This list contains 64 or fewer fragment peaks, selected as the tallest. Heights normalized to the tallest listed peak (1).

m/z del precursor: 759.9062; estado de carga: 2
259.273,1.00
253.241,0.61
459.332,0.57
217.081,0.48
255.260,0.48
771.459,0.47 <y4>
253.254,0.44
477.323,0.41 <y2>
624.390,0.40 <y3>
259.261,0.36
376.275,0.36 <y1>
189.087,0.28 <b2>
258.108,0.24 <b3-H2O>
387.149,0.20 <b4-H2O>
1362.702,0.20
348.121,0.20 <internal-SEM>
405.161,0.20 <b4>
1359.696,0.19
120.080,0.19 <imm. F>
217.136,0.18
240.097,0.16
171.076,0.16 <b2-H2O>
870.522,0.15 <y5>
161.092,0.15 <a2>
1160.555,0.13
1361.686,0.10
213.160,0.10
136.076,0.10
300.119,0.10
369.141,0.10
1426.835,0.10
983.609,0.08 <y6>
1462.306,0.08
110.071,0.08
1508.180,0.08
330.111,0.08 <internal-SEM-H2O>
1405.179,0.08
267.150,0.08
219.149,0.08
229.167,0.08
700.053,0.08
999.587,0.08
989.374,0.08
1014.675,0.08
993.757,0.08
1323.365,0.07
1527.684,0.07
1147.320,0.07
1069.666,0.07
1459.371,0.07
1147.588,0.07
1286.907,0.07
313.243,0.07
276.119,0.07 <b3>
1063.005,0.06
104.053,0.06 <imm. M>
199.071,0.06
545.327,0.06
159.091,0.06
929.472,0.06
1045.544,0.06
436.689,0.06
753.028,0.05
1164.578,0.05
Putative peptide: STSEMLVFFTK[TMT6plex] - very strong, 99%
PTMs: a TMT 6/10/11-plex tag on K11
Molecular formula: C67[13C]4H112N13[15N]O20S
Calculated monoisotopic mass: 1517.8003 Da
Precursor mass error: -1.6 ppm
Explained intensity: 33%
Backbone bonds with an ion: 9 of 10
Measured neutral mass: 1517.798 Da
Residues whose order the peaks leave open: S1-T2

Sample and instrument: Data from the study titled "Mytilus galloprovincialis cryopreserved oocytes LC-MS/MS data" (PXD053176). Sample from Mytilus galloprovincialis. The sample: material: oocytes; multiplexed conditions: seawater control, DMSO 1.5 M, ethylene glycol 1.5 M, each cryoprotectant with flash freezing or monitored slow freezing; fraction: 5. Peptides were produced with trypsin as the protease. Recorded on LTQ Orbitrap Elite.